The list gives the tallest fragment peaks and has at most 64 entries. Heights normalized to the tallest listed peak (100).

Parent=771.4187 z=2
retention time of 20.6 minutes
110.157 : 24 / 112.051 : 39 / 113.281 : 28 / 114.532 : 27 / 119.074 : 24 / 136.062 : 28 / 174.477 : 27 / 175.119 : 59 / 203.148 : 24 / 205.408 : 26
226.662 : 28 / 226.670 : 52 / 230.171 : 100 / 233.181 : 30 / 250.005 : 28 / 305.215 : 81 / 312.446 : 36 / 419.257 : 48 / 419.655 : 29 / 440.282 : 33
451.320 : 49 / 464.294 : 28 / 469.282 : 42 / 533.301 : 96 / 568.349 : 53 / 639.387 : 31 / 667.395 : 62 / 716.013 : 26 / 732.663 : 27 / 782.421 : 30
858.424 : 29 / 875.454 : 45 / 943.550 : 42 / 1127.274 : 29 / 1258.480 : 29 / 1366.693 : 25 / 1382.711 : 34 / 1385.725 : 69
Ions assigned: y1 +K[+304.2071] at 451.320, y3 +SE at 667.395, y4 +D at 782.421, b1 +[+304.2071]-N at 419.257, b2 +N at 533.301, b5 +LND at 875.454, b5-NH3 at 858.424, cleaved tag at 305.215
Peptide candidates:
1. [+304.2071]-NNLNDSEK[+304.2071], 98%
Precursor error: -7.4 ppm
Explained intensity: 29%
Bonds covered: 5 of 7
Source protein: High mobility group protein B3 (HMGB3, O15347)
Protein positions: 132-139
Protein's organism: Homo sapiens
Precursor neutral mass: 1540.823 Da
Stretches of unproven order: L3-N4, S6-E7

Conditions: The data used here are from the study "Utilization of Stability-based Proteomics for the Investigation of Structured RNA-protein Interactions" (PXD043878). In terms of species, the sample is from Homo sapiens. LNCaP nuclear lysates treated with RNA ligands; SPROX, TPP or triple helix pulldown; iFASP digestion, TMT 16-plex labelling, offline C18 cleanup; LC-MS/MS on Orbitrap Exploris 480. Conditions of this sample: strain: LNCaP; material: nuclear lysate. Digestion was done with trypsin. Acquired on Orbitrap Exploris 480 with HCD.